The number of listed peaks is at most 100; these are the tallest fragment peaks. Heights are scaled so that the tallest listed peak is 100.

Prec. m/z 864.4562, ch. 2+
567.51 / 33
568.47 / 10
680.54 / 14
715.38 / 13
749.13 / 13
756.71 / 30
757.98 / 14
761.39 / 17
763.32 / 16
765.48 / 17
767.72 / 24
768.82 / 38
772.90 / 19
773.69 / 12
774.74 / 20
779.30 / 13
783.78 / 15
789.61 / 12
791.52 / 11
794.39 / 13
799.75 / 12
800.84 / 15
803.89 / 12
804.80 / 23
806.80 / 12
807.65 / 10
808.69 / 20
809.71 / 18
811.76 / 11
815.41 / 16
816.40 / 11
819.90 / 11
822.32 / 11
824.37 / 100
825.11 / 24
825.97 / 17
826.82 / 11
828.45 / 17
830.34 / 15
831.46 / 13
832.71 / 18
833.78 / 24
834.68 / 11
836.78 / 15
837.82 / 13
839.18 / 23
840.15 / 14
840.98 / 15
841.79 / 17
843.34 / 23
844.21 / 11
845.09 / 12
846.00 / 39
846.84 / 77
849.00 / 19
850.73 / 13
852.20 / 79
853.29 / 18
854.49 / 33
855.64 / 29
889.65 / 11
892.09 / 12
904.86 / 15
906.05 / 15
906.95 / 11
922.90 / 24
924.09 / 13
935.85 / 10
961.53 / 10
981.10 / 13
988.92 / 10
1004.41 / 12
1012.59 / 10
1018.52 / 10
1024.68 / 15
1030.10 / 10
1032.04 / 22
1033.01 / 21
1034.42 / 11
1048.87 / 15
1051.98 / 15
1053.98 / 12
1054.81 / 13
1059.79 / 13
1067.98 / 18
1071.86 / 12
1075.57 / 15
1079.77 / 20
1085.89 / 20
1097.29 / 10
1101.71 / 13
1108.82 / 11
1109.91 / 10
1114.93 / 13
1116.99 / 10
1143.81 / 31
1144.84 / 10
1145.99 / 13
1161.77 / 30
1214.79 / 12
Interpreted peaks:
y5: 567.51
y5 M+1: 568.47
y6: 680.54
y7: 767.72
b7: 824.37
b8: 961.53
b10: 1161.77
y10: 1214.79
Peptide call: (+42.01)-SSPAEFYHSLPPIIK
Confidence: secure, 99%
Modifications: acetylation on the N-terminus
Precursor error: +2.8 ppm
Neutral mass: 1726.898 Da
Residues whose order the peaks leave open: S1-E5, F6-Y7, P11-K15

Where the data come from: Source organism: Selaginella moellendorffii. Sample conditions: run type: fraction series; material: green tissue; extract: native protein extract, size exclusion chromatography; fraction: SEC fraction 06. The protease used was trypsin. Spectrometer: Orbitrap Fusion Lumos. Expect fragment mass errors of up to 0.5 m/z.